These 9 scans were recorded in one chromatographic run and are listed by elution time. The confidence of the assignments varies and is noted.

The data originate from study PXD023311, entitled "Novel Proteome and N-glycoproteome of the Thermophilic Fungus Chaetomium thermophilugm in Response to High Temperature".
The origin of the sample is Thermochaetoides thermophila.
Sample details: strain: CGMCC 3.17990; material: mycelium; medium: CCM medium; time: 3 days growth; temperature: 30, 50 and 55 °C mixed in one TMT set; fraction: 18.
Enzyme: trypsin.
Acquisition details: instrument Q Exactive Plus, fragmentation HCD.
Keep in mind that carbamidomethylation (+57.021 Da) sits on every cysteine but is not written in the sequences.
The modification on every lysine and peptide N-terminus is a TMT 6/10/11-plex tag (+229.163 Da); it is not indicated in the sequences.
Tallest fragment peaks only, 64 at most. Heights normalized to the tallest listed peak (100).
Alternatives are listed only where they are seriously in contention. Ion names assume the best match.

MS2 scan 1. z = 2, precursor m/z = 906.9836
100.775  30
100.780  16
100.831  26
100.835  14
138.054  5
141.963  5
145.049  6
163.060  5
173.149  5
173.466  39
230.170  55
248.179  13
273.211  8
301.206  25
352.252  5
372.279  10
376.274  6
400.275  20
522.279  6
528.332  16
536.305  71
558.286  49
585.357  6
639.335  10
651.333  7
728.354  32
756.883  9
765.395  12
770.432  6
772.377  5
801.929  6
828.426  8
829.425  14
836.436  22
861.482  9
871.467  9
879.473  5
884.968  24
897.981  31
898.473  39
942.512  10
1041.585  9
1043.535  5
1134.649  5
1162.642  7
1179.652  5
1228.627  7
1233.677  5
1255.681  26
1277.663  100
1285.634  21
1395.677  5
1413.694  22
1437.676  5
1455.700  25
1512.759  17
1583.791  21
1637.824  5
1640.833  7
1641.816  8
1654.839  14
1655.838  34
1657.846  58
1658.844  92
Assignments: none
Sequence: no confident match

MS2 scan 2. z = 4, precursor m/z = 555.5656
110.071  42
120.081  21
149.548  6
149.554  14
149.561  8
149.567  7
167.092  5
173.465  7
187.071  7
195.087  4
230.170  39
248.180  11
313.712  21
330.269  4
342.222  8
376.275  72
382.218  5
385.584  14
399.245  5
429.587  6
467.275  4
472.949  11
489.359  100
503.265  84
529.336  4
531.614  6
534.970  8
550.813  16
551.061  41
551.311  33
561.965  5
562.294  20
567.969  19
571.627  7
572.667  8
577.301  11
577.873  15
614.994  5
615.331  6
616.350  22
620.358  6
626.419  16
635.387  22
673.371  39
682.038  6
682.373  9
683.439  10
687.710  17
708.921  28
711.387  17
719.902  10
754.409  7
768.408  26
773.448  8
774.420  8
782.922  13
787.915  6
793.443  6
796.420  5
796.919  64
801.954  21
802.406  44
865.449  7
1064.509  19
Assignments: 110.071 -> immonium H | 120.081 -> immonium F | 167.092 -> int GH-CO | 187.071 -> int GE | 195.087 -> int GH | 230.170 -> whole tag | 313.712 -> y3²⁺ | 342.222 -> y4²⁺ | 376.275 -> y1 | 385.584 -> y6³⁺ | 399.245 -> y5²⁺ | 472.949 -> y8³⁺ | 489.359 -> y2 | 503.265 -> b3 | 534.970 -> y10³⁺ | 550.813 -> precursor-H2O⁴⁺ | 551.061 -> precursor-NH3⁴⁺ | 551.311 -> precursor-NH3⁴⁺ isotope | 572.667 -> y11³⁺ | 577.301 -> b12³⁺ | 577.873 -> y6²⁺ | 614.994 -> b13³⁺ | 615.331 -> b13³⁺ isotope | 616.350 -> b4 | 620.358 -> int FDK | 626.419 -> y3 | 635.387 -> y7²⁺ | 673.371 -> b5 | 683.439 -> y4 | 708.921 -> y8²⁺ | 711.387 -> b9²⁺ | 768.408 -> b10²⁺ | 773.448 -> y9²⁺ | 774.420 -> a6 | 787.915 -> b11-H2O²⁺ | 793.443 -> y10-NH3²⁺ | 796.919 -> b11²⁺ | 801.954 -> y10²⁺ | 802.406 -> b6 | 865.449 -> b12²⁺ | 1064.509 -> b8
Sequence: TGDIGEFDKNGHLK isolated at M+1, firm
Monoisotopic mass: 2217.2362 Da; Explained intensity: 82%; From protein: AMP-dependent synthetase/ligase domain-containing protein (CTHT_0030170, G0S3P9); Residues: 536-549

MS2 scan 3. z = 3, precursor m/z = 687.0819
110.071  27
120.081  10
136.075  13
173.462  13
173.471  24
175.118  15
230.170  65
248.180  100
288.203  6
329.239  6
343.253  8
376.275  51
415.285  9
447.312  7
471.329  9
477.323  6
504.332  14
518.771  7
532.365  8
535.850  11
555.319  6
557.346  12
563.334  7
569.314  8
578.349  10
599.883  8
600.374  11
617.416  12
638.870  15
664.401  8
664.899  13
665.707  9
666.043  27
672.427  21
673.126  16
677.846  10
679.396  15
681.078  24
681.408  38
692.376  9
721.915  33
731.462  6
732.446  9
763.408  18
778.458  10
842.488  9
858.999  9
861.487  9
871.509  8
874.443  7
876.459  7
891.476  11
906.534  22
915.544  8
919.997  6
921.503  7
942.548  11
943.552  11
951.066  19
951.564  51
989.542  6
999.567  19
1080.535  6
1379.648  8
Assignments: 230.170 -> whole tag | 343.253 -> b1 | 376.275 -> y1 | 471.329 -> b4²⁺ | 504.332 -> y2 | 535.850 -> b5²⁺ | 599.883 -> b6²⁺ | 617.416 -> y3 | 664.401 -> b7²⁺ | 681.078 -> precursor-H2O³⁺ | 681.408 -> precursor-NH3³⁺ | 721.915 -> b8²⁺ | 732.446 -> y4 | 778.458 -> b9²⁺ | 842.488 -> b10²⁺ | 858.999 -> y10²⁺ | 861.487 -> y5 | 989.542 -> y6
Sequence: IKQLEQEN[Deamidated]LQK, good
Monoisotopic mass: 2058.2293 Da; Explained intensity: 33%; From protein: Putative tropomyosin protein (CTHT_0027890, G0S7E8); Residues: 29-39

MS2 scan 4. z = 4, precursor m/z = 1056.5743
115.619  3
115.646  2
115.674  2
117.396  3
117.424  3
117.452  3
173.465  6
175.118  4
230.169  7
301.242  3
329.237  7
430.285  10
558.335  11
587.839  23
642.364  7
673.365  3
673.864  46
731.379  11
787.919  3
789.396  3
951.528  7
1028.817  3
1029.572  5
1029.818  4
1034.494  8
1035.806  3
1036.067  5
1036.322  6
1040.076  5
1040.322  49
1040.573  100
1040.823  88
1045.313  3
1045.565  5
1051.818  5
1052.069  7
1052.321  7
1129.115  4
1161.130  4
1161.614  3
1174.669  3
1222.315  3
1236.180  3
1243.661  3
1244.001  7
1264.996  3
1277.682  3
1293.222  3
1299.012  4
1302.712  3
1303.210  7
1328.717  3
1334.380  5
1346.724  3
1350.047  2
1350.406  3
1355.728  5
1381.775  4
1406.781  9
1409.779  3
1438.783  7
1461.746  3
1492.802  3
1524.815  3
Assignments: 175.118 -> y1 | 230.169 -> whole tag | 301.242 -> a1 | 329.237 -> b1 | 430.285 -> b2 | 558.335 -> y5 | 587.839 -> y9²⁺ | 642.364 -> b4 | 673.365 -> y6 | 673.864 -> y11²⁺ | 731.379 -> y12²⁺ | 787.919 -> y13²⁺ | 789.396 -> b5 | 951.528 -> y16²⁺ | 1040.322 -> precursor-CH4SO⁴⁺ | 1040.573 -> precursor-CH4SO⁴⁺ isotope | 1040.823 -> precursor-CH4SO⁴⁺ 2nd isotope | 1051.818 -> precursor-H2O⁴⁺ | 1052.069 -> precursor-NH3⁴⁺ | 1052.321 -> precursor-NH3⁴⁺ isotope | 1174.669 -> y9 | 1222.315 -> b29³⁺ | 1264.996 -> y32³⁺ | 1302.712 -> y20²⁺ | 1303.210 -> y20²⁺ isotope | 1328.717 -> y11-H2O | 1346.724 -> y11 | 1350.047 -> b33³⁺ | 1409.779 -> y22²⁺ | 1438.783 -> b23²⁺ | 1461.746 -> y12 | 1524.815 -> b25²⁺
Sequence: VTPDM[Oxidation]LGSTGSITITKEDTIILN[Deamidated]GDGSKDAIAQR isolated at M+1, good
Monoisotopic mass: 4221.2659 Da; Explained intensity: 77%; From protein: Mitochondrial heat shock protein 60-like protein (CTHT_0006080, G0RYB3); Residues: 338-371

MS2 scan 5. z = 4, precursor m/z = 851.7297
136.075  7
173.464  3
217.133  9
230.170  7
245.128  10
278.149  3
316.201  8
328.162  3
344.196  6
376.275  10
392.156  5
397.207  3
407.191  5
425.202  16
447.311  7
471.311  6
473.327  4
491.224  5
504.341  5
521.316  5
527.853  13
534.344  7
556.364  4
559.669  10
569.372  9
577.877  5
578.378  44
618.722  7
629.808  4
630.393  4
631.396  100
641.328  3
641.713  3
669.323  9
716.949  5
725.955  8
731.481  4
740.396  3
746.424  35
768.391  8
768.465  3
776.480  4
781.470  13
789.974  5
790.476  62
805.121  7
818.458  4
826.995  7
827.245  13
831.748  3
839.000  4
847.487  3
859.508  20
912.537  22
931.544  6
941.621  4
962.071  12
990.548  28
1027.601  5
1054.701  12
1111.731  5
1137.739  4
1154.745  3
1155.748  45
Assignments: 136.075 -> immonium Y | 217.133 -> int PF-CO | 230.170 -> whole tag | 245.128 -> int PF | 316.201 -> y4²⁺ | 328.162 -> int GGNV | 344.196 -> int PFV | 376.275 -> y1 | 392.156 -> int YGGN | 397.207 -> int TPPT | 425.202 -> int PPTE | 447.311 -> y2 | 471.311 -> b5²⁺ | 527.853 -> b6²⁺ | 534.344 -> y3 | 569.372 -> b7-H2O²⁺ | 578.378 -> b7²⁺ | 631.396 -> y4 | 669.323 -> int PPTEPF | 716.949 -> b10-H2O²⁺ | 725.955 -> b10²⁺ | 731.481 -> b3 | 746.424 -> y5 | 781.470 -> b11-H2O²⁺ | 790.476 -> b11²⁺ | 839.000 -> b12²⁺ | 859.508 -> y6 | 912.537 -> b13²⁺ | 941.621 -> b5 | 962.071 -> b14²⁺ | 990.548 -> y7 | 1054.701 -> b6 | 1137.739 -> b7-H2O | 1155.748 -> b7
Sequence: KGSPLLTPPTEPFVYGGNVMIDPSAK isolated at M+1, firm
Monoisotopic mass: 3401.8877 Da; Explained intensity: 79%; From protein: Mannose-1-phosphate guanyltransferase (CTHT_0042260, G0SAH0); Residues: 240-265

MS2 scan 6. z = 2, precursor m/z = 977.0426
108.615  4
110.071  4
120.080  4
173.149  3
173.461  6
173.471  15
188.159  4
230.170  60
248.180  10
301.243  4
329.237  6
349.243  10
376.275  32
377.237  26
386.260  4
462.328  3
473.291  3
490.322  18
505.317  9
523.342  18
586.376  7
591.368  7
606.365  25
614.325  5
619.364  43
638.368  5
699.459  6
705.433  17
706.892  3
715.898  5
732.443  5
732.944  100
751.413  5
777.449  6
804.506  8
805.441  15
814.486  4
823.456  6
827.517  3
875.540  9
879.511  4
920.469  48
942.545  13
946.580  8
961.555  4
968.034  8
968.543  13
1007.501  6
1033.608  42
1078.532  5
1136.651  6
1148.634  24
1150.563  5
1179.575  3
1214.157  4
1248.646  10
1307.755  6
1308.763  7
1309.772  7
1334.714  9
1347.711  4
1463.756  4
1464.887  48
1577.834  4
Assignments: 120.080 -> immonium F | 230.170 -> whole tag | 349.243 -> a1 | 376.275 -> y1 | 377.237 -> b1 | 462.328 -> a2 | 490.322 -> b2 | 505.317 -> y2 | 591.368 -> a3 | 606.365 -> y3 | 619.364 -> b3 | 705.433 -> y4 | 777.449 -> a4 | 804.506 -> y5 | 805.441 -> b4 | 875.540 -> y6 | 920.469 -> b5 | 946.580 -> y7 | 968.034 -> precursor-H2O²⁺ | 968.543 -> precursor-H2O²⁺ isotope | 1007.501 -> b6 | 1033.608 -> y8 | 1078.532 -> b7 | 1148.634 -> y9 | 1248.646 -> b9 | 1334.714 -> y10 | 1347.711 -> b10 | 1463.756 -> y11
Sequence: FLEWN[Deamidated]SAAVVTEK, firm
Monoisotopic mass: 1952.0661 Da; Explained intensity: 58%; From protein: Cystathionine beta-synthase (CTHT_0022050, G0S402); Residues: 492-504

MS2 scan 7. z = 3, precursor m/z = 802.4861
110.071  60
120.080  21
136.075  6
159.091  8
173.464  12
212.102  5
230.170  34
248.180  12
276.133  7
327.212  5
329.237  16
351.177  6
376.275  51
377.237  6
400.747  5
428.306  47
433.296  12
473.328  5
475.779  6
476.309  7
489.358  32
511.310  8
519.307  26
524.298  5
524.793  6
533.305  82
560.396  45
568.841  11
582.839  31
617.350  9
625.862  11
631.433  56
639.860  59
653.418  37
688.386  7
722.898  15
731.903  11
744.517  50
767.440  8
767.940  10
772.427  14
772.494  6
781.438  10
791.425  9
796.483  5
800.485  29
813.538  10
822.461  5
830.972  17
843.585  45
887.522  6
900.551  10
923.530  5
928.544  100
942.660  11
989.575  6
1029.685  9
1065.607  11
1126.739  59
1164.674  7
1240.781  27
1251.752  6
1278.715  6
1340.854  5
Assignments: 110.071 -> immonium H | 120.080 -> immonium F | 212.102 -> int NP | 230.170 -> whole tag | 276.133 -> int QF | 329.237 -> b1 | 351.177 -> int HVN | 376.275 -> y1 | 428.306 -> b2 | 489.358 -> y2 | 524.298 -> b7-H2O²⁺ | 524.793 -> b7-NH3²⁺ | 533.305 -> b7²⁺ | 560.396 -> y3 | 582.839 -> b8²⁺ | 631.433 -> y4 | 639.860 -> b9²⁺ | 653.418 -> b4 | 688.386 -> b10²⁺ | 722.898 -> b11-H2O²⁺ | 731.903 -> b11²⁺ | 744.517 -> y5 | 772.427 -> b12-H2O²⁺ | 772.494 -> a5 | 781.438 -> b12²⁺ | 796.483 -> precursor-NH3³⁺ | 800.485 -> b5 | 822.461 -> b13-NH3²⁺ | 830.972 -> b13²⁺ | 843.585 -> y6 | 900.551 -> a6 | 928.544 -> b6 | 942.660 -> y7 | 1029.685 -> y8 | 1065.607 -> b7 | 1126.739 -> y9 | 1164.674 -> b8 | 1240.781 -> y10 | 1278.715 -> b9
Sequence: VVPQFQHVNPSVVLAAIK isolated at M+1, firm
Monoisotopic mass: 2403.4408 Da; Explained intensity: 83%; From protein: AP complex subunit beta (CTHT_0019150, G0S302); Residues: 249-266

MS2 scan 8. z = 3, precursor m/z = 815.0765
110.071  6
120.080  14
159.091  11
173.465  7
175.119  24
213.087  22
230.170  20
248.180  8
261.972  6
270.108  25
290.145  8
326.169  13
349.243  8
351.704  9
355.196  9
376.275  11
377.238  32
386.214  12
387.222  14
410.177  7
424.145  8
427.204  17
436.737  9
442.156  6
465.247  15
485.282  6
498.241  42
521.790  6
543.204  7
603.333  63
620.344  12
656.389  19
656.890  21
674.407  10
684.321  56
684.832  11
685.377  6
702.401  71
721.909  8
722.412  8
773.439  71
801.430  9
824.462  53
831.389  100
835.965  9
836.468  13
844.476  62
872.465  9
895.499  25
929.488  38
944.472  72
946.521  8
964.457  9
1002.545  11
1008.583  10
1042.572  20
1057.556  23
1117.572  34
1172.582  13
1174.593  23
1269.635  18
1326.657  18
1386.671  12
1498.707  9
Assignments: 110.071 -> immonium H | 120.080 -> immonium F | 159.091 -> immonium W | 175.119 -> y1 | 213.087 -> int PD | 230.170 -> whole tag | 270.108 -> int DGP | 290.145 -> y2 | 326.169 -> int PQ[Deamidated]V | 349.243 -> a1 | 377.238 -> b1 | 410.177 -> y3-NH3 | 427.204 -> y3 | 498.241 -> y4 | 603.333 -> b3 | 674.407 -> a4 | 684.321 -> y5 | 685.377 -> b4-NH3 | 702.401 -> b4 | 773.439 -> b5 | 831.389 -> y6 | 844.476 -> b6 | 944.472 -> y7 | 1002.545 -> b8 | 1057.556 -> y8 | 1117.572 -> b9 | 1172.582 -> y9 | 1174.593 -> b10 | 1269.635 -> y10 | 1326.657 -> y11 | 1386.671 -> b12 | 1498.707 -> y13
Sequence: FPQ[Deamidated]VAATGDGPDIIFWAHDR, good
Monoisotopic mass: 2442.2171 Da; Explained intensity: 69%; From protein: Maltose/maltodextrin-binding periplasmic protein (malE, P0AEX9); Residues: 73-92

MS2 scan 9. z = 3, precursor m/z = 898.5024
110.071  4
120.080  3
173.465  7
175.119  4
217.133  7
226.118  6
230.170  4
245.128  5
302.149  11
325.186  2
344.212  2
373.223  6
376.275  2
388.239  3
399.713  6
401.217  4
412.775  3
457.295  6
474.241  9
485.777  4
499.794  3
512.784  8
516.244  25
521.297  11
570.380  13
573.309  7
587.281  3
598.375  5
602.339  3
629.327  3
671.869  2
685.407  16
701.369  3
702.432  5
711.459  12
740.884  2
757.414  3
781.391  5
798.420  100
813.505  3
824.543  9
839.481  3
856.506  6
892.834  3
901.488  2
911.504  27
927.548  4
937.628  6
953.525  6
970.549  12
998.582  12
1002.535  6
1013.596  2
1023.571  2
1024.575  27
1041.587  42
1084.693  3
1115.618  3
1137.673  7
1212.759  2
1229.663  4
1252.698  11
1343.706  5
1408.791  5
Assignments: 110.071 -> immonium H | 120.080 -> immonium F | 175.119 -> y1 | 230.170 -> whole tag | 388.239 -> b2 | 457.295 -> a3 | 570.380 -> a4 | 598.375 -> b4 | 602.339 -> y5 | 711.459 -> b5 | 740.884 -> y13²⁺ | 824.543 -> b6 | 901.488 -> y8 | 937.628 -> b7 | 1002.535 -> y9 | 1084.693 -> b8 | 1115.618 -> y10 | 1212.759 -> b9 | 1229.663 -> y11 | 1343.706 -> y12
Sequence: SAPLILLFQHNNLTAVEWAAVR isolated at M+1, tentative; else SAPLILLFQ[Deamidated]HNNLTAVEWAAVR, speculative
From protein: Ribosomal protein (CTHT_0034790, G0S6G0); Residues: 84-105